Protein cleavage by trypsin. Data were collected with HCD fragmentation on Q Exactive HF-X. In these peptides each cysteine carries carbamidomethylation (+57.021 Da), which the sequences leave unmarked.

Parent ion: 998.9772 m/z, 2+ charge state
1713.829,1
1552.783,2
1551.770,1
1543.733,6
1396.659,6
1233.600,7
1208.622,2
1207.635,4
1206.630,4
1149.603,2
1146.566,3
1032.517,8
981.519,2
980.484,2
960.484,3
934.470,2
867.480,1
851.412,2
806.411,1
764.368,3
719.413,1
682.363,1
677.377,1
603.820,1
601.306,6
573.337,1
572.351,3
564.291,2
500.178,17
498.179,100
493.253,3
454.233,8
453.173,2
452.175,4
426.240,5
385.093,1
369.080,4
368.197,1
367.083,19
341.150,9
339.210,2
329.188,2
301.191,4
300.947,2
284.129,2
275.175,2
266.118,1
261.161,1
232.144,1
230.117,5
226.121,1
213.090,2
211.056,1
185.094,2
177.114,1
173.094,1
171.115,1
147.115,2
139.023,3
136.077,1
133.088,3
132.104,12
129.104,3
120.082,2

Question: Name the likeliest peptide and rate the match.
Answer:
1. DPAGLFYSNPEELASMGAK - fairly confident, 90%

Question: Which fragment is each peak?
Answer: 120.082 = imm(F); 129.104 = y1-H2O; 136.077 = imm(Y); 147.115 = y1; 185.094 = a2; 213.090 = b2; 226.121 = PAG internal; 266.118 = b3-H2O; 275.175 = y3; 284.129 = b3; 339.210 = PAGL internal; 341.150 = b4; 426.240 = a5; 454.233 = b5; 493.253 = y5; 564.291 = y6; 601.306 = b6; 677.377 = y7; 764.368 = b7; 806.411 = y8; 851.412 = b8; 1032.517 = y10; 1146.566 = y11; 1233.600 = y12; 1396.659 = y13; 1543.733 = y14; 1713.829 = y16